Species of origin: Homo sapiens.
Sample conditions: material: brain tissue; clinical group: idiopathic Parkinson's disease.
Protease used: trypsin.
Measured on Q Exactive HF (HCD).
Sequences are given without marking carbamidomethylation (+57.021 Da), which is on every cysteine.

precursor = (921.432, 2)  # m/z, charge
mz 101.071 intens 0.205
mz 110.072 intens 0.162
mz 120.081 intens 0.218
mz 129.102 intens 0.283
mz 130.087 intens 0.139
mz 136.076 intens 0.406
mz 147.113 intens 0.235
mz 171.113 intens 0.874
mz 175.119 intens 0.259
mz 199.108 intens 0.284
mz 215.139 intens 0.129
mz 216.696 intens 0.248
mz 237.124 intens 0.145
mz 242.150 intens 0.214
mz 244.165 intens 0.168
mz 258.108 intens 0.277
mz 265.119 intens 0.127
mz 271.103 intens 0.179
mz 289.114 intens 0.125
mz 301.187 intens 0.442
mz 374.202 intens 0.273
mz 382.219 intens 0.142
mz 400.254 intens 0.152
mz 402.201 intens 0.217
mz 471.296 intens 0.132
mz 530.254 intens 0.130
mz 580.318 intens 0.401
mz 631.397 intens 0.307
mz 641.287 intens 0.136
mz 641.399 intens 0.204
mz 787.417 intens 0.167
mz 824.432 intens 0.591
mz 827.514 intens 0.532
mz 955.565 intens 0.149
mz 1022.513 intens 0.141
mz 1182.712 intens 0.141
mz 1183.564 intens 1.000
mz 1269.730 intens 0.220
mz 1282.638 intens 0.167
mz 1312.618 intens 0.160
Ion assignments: 1183.56: y11, 824.43: y8, 580.32: y6, 129.10: y1-H2O, 374.20: a5, 147.11: y1, 120.08: Imm-F, 402.20: b5, 101.07: Imm-Q, 271.10: b4-H2O, 1312.62: y12, 130.09: y1-NH3, 641.29: b7-H2O, 530.25: b6, 289.11: b4
Putative peptide: SGSGLQEPMMPFGASAFK
Probability correct: 0.90
Other possibilities: nothing close
Modified residues: none
Calculated monoisotopic mass: 1840.8488 Da
Share of listed intensity explained: 41%
From protein: Serine/threonine-protein kinase PAK 5 (PAK5, Q9P286)
Location: 288-305
Protein's organism: Homo sapiens
Precursor neutral mass: 1840.849 Da
Residues whose order the peaks leave open: S1-G4, P8-M10, P11-F12, G13-F17